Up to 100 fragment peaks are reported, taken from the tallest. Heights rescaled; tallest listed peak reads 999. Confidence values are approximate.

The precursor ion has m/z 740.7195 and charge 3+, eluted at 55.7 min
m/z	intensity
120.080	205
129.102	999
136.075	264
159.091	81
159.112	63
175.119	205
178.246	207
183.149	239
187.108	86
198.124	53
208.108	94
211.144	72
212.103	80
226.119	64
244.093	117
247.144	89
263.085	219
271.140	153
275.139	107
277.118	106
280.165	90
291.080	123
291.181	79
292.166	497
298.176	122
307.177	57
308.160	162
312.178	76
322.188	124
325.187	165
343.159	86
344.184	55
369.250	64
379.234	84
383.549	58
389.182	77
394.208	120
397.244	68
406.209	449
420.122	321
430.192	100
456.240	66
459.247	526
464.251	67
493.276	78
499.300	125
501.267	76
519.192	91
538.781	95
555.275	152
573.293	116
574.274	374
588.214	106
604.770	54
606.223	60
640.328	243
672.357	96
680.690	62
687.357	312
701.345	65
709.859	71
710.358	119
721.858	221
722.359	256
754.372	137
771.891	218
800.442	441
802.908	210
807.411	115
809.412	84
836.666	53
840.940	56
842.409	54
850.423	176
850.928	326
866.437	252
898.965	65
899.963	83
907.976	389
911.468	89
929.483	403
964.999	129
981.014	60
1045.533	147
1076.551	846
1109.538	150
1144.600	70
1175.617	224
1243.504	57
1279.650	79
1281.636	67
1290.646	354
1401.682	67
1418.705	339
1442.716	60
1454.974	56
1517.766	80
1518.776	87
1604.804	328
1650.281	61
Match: unknown
Measured neutral mass: 2219.137 Da

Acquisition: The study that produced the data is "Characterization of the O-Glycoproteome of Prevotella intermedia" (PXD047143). The specimen is from Prevotella intermedia ATCC 25611 = DSM 20706. Recorded for this sample: strain: ATCC 25611. Cleaved with trypsin. Data acquired on Orbitrap Fusion Lumos.